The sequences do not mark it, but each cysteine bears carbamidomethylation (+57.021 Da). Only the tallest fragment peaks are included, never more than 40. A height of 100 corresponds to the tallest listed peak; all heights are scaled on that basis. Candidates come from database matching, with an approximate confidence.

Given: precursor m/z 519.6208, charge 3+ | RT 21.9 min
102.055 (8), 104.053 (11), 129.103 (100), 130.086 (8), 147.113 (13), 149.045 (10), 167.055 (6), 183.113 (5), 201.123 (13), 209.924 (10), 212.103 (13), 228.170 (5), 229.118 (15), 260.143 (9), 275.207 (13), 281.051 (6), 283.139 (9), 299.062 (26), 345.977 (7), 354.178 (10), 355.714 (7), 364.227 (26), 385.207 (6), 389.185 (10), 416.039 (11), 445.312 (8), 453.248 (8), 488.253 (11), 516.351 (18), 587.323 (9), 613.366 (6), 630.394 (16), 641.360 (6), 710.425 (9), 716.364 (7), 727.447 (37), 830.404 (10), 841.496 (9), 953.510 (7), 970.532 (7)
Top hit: MKEVVENPNAAVKK, almost certain, 99%
Modifications: none | Elemental formula: C67H117N19O21S | Calculated mass: 1555.8392 Da | Precursor error: +0.9 ppm | Intensity explained: 82% | Backbone bonds with an ion: 11 of 13 | Species: Clostridioides difficile
Ions assigned:
immonium E 102.055
immonium M 104.053
y(1)-H2O 129.103
y(1)-NH3 130.086
y(1) 147.113
internal EV-CO 201.123
internal NP 212.103
internal VK 228.170
internal EV 229.118
b(2) 260.143
y(2) 275.207
internal PNA 283.139
internal PNAA 354.178
y(7)-NH3++ 355.714
y(7)++ 364.227
b(3) 389.185
y(4) 445.312
internal PNAAV 453.248
b(4) 488.253
y(5) 516.351
b(5) 587.323
y(6)-NH3 613.366
y(6) 630.394
y(7)-NH3 710.425
b(6) 716.364
y(7) 727.447
b(7) 830.404
y(8) 841.496
y(9)-NH3 953.510
y(9) 970.532

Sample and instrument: The sample is from Clostridioides difficile 630. Conditions of this sample: strain: 630; material: spores; extract: total spore proteins, urea 8 M. The digesting enzyme was trypsin. Tandem mass spectra were obtained on Q Exactive HF by means of HCD fragmentation.